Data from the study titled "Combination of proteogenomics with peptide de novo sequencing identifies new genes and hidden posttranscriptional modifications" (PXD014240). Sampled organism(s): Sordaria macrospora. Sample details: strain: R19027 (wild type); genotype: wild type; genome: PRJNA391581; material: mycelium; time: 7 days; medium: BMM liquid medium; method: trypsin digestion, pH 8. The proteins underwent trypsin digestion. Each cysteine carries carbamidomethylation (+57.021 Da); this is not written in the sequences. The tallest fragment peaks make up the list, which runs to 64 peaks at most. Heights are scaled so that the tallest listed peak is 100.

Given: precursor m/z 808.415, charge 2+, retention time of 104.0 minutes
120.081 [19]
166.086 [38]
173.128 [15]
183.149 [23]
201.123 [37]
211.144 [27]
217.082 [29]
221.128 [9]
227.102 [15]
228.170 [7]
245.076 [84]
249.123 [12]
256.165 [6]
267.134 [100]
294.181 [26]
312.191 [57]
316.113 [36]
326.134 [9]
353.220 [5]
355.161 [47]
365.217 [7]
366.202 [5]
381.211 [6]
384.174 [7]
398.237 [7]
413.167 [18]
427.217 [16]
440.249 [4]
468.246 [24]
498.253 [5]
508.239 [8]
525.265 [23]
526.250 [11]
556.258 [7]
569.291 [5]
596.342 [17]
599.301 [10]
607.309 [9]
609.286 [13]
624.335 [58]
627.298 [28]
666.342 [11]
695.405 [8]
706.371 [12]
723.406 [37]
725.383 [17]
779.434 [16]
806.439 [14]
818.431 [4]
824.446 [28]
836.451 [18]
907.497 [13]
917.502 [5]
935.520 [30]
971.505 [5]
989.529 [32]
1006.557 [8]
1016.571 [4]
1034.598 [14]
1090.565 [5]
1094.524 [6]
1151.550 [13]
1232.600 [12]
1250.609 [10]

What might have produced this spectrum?
DEAPLTPEQLGVVTF, 99%

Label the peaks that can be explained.
imm F (120.081), y1 (166.086), a2 (217.082), b2 (245.076), y2-H2O (249.123), internal GVV (256.165), y2 (267.134), internal PLT-H2O (294.181), internal PLT (312.191), b3 (316.113), internal PEQ (355.161), y3 (366.202), internal QLGV (398.237), b4 (413.167), internal PEQL (468.246), a5 (498.253), b5-H2O (508.239), internal PEQLG (525.265), b5 (526.250), a6 (599.301), b6-H2O (609.286), internal PEQLGV (624.335), b6 (627.298), internal PLTPEQ (666.342), y9 (989.529), b10 (1094.524), b11 (1151.550)